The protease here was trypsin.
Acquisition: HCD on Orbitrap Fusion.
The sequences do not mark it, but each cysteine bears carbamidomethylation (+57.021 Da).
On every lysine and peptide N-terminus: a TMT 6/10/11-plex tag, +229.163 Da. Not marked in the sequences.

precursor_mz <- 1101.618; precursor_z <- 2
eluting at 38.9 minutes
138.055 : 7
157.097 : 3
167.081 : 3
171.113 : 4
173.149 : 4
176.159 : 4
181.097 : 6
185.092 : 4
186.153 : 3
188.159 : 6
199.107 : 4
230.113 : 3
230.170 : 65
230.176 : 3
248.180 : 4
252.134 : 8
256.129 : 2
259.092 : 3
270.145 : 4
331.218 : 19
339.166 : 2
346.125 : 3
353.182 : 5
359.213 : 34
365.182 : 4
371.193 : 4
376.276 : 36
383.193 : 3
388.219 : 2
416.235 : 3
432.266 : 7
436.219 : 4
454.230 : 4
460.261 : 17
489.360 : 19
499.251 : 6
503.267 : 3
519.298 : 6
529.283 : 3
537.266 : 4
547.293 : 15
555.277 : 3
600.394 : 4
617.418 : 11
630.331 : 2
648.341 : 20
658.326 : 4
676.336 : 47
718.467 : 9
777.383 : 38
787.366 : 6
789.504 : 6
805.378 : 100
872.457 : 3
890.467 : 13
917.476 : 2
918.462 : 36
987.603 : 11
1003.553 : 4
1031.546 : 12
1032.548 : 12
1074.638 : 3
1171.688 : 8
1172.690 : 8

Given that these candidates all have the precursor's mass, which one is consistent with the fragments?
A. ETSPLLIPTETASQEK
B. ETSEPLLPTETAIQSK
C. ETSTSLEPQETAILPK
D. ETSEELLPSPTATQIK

D, peptide ETSEELLPSPTATQIK.

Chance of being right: 0.99
Fragment ions: {"int PS-CO": 157.097, "int PS-H2O": 167.081, "int PT-CO": 171.113, "int PT-H2O": 181.097, "int PS": 185.092, "int PT": 199.107, "int TQ": 230.113, "whole tag": 230.170, "int PTA-H2O": 252.134, "int EE": 259.092, "int PTA": 270.145, "a1": 331.218, "int SEE": 346.125, "b1": 359.213, "int PTAT": 371.193, "y1": 376.276, "int PSPT": 383.193, "a2": 432.266, "int PSPTA": 454.230, "b2": 460.261, "y2": 489.360, "int PTATQ": 499.251, "a3": 519.298, "b3-H2O": 529.283, "b3": 547.293, "int PSPTAT": 555.277, "y3-NH3": 600.394, "y3": 617.418, "a4": 648.341, "b4-H2O": 658.326, "b4": 676.336, "y4": 718.467, "a5": 777.383, "b5-H2O": 787.366, "y5": 789.504, "b5": 805.378, "a6": 890.467, "b6": 918.462, "y7": 987.603, "a7": 1003.553, "b7": 1031.546, "b7 M+1": 1032.548, "y8": 1074.638, "y9": 1171.688, "y9 M+1": 1172.690}